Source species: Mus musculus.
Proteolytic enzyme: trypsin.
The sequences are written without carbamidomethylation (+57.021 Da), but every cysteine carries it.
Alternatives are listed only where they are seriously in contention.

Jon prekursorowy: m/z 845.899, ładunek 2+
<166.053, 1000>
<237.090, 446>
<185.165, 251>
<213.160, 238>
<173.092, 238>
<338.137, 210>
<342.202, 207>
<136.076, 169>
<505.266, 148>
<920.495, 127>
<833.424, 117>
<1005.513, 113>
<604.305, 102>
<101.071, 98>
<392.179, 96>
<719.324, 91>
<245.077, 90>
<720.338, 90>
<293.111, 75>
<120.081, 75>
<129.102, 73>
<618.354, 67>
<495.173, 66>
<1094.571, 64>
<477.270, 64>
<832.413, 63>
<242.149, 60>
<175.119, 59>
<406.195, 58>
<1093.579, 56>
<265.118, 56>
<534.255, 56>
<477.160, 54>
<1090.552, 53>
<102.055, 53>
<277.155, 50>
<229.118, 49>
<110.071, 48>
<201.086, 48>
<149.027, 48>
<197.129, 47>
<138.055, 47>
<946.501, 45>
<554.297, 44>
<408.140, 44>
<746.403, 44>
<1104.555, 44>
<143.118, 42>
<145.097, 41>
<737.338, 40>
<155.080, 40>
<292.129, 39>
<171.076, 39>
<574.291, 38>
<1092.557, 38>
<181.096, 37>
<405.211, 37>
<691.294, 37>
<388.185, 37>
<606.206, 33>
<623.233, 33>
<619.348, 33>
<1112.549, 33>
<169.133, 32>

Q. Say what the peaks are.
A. {"101.071": "imm. Q", "102.055": "imm. E", "136.076": "imm. Y", "166.053": "y1", "173.092": "y2-CH4SO", "185.165": "a2", "213.160": "b2", "229.118": "VE internal", "237.090": "y2", "242.149": "LQ internal", "245.077": "DE internal", "265.118": "EY-CO internal", "277.155": "YL internal", "293.111": "EY internal", "338.137": "y3", "342.202": "b3", "388.185": "EYL-H2O internal", "392.179": "VEY internal", "405.211": "YLQ internal", "406.195": "EYL internal", "408.140": "YDE internal", "477.270": "a4", "495.173": "SYDE internal", "505.266": "b4", "534.255": "EYLQ internal", "618.354": "b5", "746.403": "b6"}

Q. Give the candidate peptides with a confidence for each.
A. IVEYLQSYDEITAM[+15.9949]
How sure: near certain

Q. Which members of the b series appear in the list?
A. b2, b3, b4, b5 and b6.

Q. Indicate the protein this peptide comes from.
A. Sarcoplasmic/endoplasmic reticulum calcium ATPase 1 (Atp2a1, Q8R429), residues 687 to 700.